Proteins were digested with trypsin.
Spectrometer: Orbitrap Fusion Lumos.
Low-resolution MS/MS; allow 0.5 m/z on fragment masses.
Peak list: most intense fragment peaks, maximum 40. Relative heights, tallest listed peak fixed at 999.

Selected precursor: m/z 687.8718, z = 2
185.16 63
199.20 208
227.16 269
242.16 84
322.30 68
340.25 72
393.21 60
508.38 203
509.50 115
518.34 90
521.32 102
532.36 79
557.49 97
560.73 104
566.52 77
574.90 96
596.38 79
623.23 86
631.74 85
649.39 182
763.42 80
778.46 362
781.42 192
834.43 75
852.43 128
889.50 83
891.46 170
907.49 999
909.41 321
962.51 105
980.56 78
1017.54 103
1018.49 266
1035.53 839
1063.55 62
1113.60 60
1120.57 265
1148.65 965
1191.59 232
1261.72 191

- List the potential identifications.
  ILLQEEQQFAR
ID confidence: near certain
Also possible: none close

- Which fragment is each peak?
  393.21 = y3, 521.32 = y4, 649.39 = y5, 778.46 = y6, 907.49 = y7, 1035.53 = y8, 518.34 = y8 2+, 1148.65 = y9, 574.90 = y9 2+, 1261.72 = y10, 227.16 = b2, 340.25 = b3, 889.50 = y7-H2O, 1017.54 = y8-H2O, 1018.49 = y8-NH3, 322.30 = b3-H2O, 199.20 = a2

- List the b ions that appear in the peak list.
  b2 and b3.

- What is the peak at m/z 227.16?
  What appears at m/z 227.16 is b2, namely the first 2 residues (IL), charge 1+.

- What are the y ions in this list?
  y3, y4, y5, y6, y7, y8, y9 and y10.